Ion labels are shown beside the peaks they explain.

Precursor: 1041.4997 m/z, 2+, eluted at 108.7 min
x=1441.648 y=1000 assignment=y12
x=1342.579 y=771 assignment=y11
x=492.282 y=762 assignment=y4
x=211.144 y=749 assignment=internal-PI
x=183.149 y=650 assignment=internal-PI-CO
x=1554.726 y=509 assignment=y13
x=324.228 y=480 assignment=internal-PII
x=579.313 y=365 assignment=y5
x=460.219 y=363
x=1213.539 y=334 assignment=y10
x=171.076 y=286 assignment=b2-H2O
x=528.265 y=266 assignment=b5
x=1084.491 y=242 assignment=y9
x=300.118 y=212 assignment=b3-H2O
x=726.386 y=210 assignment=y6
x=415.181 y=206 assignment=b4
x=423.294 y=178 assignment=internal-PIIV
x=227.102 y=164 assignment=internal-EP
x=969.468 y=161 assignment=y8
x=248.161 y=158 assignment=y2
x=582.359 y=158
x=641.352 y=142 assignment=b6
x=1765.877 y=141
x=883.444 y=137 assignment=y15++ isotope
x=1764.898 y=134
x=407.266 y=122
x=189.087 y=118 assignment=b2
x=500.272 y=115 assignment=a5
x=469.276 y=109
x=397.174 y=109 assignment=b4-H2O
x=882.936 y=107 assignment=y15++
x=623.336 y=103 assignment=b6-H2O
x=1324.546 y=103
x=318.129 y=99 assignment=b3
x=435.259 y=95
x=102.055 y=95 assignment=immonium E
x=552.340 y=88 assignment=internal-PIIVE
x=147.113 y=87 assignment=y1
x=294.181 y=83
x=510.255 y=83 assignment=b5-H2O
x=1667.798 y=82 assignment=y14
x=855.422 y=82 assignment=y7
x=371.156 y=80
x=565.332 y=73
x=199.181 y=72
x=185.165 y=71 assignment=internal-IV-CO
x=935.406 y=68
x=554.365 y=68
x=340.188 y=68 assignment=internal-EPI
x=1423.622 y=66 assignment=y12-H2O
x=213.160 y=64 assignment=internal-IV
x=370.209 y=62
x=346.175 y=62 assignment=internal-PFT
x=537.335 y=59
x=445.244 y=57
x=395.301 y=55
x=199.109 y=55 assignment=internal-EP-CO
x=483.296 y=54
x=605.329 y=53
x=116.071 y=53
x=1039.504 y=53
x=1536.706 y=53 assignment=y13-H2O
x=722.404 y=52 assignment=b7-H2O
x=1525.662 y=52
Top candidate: STEPIIVEEDNEFSPFTK
ID confidence: firm
Formula: C93H140N20O34 | Theoretical neutral mass: 2080.9841 Da | Precursor error: +0.4 ppm | Matched intensity: 82% | Order not shown by the fragments: S1-T2, P15-F16

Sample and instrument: The digestion used trypsin. How were the ions fragmented? By HCD.